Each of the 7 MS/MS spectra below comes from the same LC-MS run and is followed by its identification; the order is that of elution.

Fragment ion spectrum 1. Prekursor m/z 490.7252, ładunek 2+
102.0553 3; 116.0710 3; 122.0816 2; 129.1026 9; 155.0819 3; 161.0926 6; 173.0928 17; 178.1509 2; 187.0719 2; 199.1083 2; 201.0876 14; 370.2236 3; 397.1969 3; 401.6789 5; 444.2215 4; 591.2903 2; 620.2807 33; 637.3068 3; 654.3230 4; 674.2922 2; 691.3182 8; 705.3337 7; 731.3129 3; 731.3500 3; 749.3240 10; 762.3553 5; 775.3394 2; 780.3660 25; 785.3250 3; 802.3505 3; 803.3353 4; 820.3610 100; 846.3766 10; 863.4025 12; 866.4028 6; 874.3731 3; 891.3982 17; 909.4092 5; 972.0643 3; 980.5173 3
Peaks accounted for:
| m/z | ion |
|---|---|
| 161.09 | y2+ +AA |
| 780.37 | y7+ |
| 909.41 | y8+ +E |
| 201.09 | b2+ +AE |
| 444.22 | b4+ +SR |
| 591.29 | b5+ +F |
| 705.33 | b6+ +N |
| 820.36 | b7+ +D |
| 891.40 | b8+ +A |
| 762.36 | y7-H2O+ |
| 802.35 | b7-H2O+ |
| 803.34 | b7-NH3+ |
| 401.68 | b7-H2O++ |
| 874.37 | b8-NH3+ |
| 173.09 | a2+ |
| 863.40 | a8+ |
| 187.07 | internal DA |
| 102.06 | immonium E |
Sequence: AESRFNDAA
Assignment confidence: confident
PTMs: none | Molecular formula: C40H61N13O16 | Order taken from the database: S3-R4

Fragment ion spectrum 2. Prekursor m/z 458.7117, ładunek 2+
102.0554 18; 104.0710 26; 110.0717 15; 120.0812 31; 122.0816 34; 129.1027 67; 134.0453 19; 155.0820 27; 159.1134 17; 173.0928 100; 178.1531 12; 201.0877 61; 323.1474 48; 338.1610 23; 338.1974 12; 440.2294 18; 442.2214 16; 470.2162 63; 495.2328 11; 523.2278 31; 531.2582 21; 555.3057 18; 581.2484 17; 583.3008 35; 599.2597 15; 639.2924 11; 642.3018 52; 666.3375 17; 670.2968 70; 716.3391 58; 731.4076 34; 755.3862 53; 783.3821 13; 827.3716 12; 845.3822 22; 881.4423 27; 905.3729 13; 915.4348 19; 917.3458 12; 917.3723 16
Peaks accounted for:
| m/z | ion |
|---|---|
| 134.05 | y1+ +D |
| 531.26 | y4+ +HFI |
| 716.34 | y6+ +AN |
| 845.38 | y7+ +E |
| 201.09 | b2+ +AE |
| 523.23 | b5+ +ANH |
| 670.30 | b6+ +F |
| 783.38 | b7+ +I |
| 827.37 | y7-H2O+ |
| 173.09 | a2+ |
| 495.23 | a5+ |
| 642.30 | a6+ |
| 755.39 | a7+ |
| 323.15 | internal ANH |
| 470.22 | internal ANHF |
| 102.06 | immonium E |
| 110.07 | immonium H |
| 120.08 | immonium F |
Sequence: AEANHFID
Assignment confidence: confident
PTMs: none | Molecular formula: C40H57N11O14 | Order taken from the database: A3-N4

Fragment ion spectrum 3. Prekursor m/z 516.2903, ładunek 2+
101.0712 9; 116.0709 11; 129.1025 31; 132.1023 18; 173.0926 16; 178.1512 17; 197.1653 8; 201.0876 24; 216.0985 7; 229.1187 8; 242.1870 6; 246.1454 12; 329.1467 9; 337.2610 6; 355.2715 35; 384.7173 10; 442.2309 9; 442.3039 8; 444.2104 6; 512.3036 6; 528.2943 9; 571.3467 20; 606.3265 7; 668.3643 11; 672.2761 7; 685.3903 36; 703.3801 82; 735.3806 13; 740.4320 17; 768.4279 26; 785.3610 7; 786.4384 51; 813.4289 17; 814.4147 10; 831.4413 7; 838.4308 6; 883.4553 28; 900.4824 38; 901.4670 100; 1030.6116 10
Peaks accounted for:
| m/z | ion |
|---|---|
| 132.10 | y1+ +L |
| 246.15 | y2+ +N |
| 242.19 | b2+ +KL |
| 355.27 | b3+ +L |
| 442.30 | b4+ +S |
| 571.35 | b5+ +E |
| 685.39 | b6+ +N |
| 786.44 | b7+ +T |
| 900.48 | b8+ +N |
| 229.12 | y2-NH3+ |
| 444.21 | y4-NH3+ |
| 337.26 | b3-H2O+ |
| 668.36 | b6-NH3+ |
| 768.43 | b7-H2O+ |
| 384.72 | b7-H2O++ |
| 883.46 | b8-NH3+ |
| 442.23 | b8-NH3++ |
| 216.10 | internal NT |
Sequence: KLLSENTNL
Assignment confidence: confident
PTMs: none | Molecular formula: C44H78N12O16 | Order taken from the database: K1-L2

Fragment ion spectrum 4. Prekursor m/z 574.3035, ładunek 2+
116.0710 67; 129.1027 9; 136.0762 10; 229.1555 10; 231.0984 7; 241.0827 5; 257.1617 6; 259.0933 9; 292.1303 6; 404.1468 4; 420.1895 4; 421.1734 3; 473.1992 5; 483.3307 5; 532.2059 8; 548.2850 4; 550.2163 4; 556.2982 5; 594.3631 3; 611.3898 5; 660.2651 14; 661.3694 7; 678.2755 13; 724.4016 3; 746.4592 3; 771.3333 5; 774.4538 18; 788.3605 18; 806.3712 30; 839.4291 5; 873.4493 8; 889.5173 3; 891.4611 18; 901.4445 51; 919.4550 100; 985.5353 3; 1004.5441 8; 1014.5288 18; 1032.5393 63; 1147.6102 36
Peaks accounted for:
| m/z | ion |
|---|---|
| 116.07 | y1+ +P |
| 229.16 | y2+ +I |
| 889.52 | y7+ |
| 259.09 | b2+ +EE |
| 550.22 | b4+ +YQ |
| 678.28 | b5+ +Q |
| 806.37 | b6+ +K |
| 919.46 | b7+ +I |
| 1032.54 | b8+ +I |
| 241.08 | b2-H2O+ |
| 404.15 | b3-H2O+ |
| 532.21 | b4-H2O+ |
| 660.27 | b5-H2O+ |
| 788.36 | b6-H2O+ |
| 901.44 | b7-H2O+ |
| 1014.53 | b8-H2O+ |
| 231.10 | a2+ |
| 891.46 | a7+ |
| 1004.54 | a8+ |
| 1147.61 | prec+ |
| 257.16 | internal QK |
| 292.13 | internal YQ |
| 420.19 | internal YQQ |
| 421.17 | internal EYQ |
| 483.33 | internal QKII |
| 548.29 | internal YQQK |
| 136.08 | immonium Y |
Sequence: EEYQQKIIP
Assignment confidence: confident
PTMs: none | Molecular formula: C52H82N12O17 | Order taken from the database: Y3-Q4

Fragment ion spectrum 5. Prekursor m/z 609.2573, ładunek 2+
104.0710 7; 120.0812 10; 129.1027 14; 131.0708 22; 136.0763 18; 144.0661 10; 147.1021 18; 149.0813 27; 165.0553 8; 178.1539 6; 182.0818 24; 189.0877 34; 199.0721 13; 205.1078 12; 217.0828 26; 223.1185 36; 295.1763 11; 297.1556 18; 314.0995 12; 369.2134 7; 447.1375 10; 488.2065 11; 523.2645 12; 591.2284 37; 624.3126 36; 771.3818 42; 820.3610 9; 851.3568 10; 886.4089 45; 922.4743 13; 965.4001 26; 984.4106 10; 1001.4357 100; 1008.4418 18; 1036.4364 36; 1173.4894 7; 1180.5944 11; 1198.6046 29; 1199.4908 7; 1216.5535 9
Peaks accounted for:
| m/z | ion |
|---|---|
| 182.08 | y1+ +Y |
| 523.26 | y4+ +RNA |
| 624.31 | y5+ +T |
| 771.38 | y6+ +F |
| 886.41 | y7+ +D |
| 1001.44 | y8+ +D |
| 217.08 | b2+ +DT |
| 447.14 | b4+ +DD |
| 851.36 | b7+ +FTR |
| 965.40 | b8+ +N |
| 1036.44 | b9+ +A |
| 984.41 | y8-NH3+ |
| 199.07 | b2-H2O+ |
| 314.10 | b3-H2O+ |
| 189.09 | a2+ |
| 1008.44 | a9+ |
| 120.08 | immonium F |
| 136.08 | immonium Y |
Sequence: DTDDFTRNAY
Assignment confidence: confident
PTMs: none | Molecular formula: C51H72N14O21 | Order taken from the database: D1-T2

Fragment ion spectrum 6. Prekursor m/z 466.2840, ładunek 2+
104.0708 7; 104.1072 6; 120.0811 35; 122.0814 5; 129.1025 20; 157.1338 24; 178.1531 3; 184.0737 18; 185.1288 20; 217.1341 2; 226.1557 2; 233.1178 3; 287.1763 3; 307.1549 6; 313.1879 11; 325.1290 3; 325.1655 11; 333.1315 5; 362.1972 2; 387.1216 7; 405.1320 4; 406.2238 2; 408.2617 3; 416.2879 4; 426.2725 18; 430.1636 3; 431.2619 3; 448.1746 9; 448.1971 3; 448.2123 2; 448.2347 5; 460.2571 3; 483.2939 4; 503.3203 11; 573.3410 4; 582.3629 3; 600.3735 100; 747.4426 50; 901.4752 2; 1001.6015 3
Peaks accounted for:
| m/z | ion |
|---|---|
| 600.37 | y6+ |
| 747.44 | y7+ +F |
| 185.13 | b2+ +AI |
| 460.26 | b4+ +FQ |
| 573.34 | b5+ +L |
| 157.13 | a2+ |
| 120.08 | immonium F |
Sequence: AIFQLGLAV
Assignment confidence: fairly confident
PTMs: none | Molecular formula: C45H74N10O11 | Order taken from the database: A1-I2, G6-V9

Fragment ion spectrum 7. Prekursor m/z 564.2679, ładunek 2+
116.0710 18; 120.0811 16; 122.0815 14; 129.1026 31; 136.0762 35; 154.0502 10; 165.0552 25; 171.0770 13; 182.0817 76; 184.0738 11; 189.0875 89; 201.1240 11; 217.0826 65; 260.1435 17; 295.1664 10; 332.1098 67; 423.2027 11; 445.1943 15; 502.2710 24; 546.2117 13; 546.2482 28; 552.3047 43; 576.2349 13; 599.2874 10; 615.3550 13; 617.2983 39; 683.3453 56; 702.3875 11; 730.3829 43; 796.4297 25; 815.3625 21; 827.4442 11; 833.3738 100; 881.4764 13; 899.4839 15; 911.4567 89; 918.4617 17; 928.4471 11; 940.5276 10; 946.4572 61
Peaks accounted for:
| m/z | ion |
|---|---|
| 182.08 | y1+ +Y |
| 295.17 | y2+ +L |
| 552.30 | y4+ +KE |
| 683.35 | y5+ +M |
| 796.43 | y6+ +L |
| 911.46 | y7+ +D |
| 217.08 | b2+ +SE |
| 332.11 | b3+ +D |
| 445.19 | b4+ +L |
| 576.23 | b5+ +M |
| 833.37 | b7+ +KE |
| 946.46 | b8+ +L |
| 815.36 | b7-H2O+ |
| 928.45 | b8-H2O+ |
| 189.09 | a2+ |
| 918.46 | a8+ |
| 260.14 | internal MK |
| 502.27 | internal LMKE |
| 136.08 | immonium Y |
Sequence: SEDLMKELY
Assignment confidence: confident
PTMs: none | Molecular formula: C49H78N10O18S | Order taken from the database: S1-E2, K6-E7

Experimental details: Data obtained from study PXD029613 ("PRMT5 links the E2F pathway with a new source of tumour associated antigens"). Taxon: Homo sapiens. Immunopeptidomics of HLA class I peptides from HCT116 colon cancer cells treated with the PRMT5 inhibitor T1-44 or DMSO vehicle. The aim is to find retained-intron-derived peptides presented on MHC class I after PRMT5 inhibition. Digestion protocol: none (no protease). The instrument was Orbitrap Fusion Lumos.